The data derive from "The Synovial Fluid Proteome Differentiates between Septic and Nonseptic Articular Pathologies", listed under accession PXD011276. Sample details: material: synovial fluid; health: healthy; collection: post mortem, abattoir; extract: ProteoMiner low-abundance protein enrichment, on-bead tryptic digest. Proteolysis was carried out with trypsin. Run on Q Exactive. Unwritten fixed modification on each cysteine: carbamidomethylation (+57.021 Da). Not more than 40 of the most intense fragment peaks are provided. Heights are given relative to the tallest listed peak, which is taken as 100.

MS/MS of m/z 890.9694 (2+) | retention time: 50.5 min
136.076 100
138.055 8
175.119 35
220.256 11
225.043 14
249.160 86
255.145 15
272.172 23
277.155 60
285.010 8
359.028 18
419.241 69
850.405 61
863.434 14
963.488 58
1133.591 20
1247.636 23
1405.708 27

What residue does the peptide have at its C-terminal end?
It is arginine (R).

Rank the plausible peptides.
LYVGTNGIISTQDFPR - 0.99

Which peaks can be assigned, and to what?
immonium Y at 136.076, y1 at 175.119, a2 at 249.160, y2-17 at 255.145, y2 at 272.172, b2 at 277.155, y3 at 419.241, y7 at 850.405, y8 at 963.488, y10 at 1133.591, y11 at 1247.636, y13 at 1405.708

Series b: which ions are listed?
b2.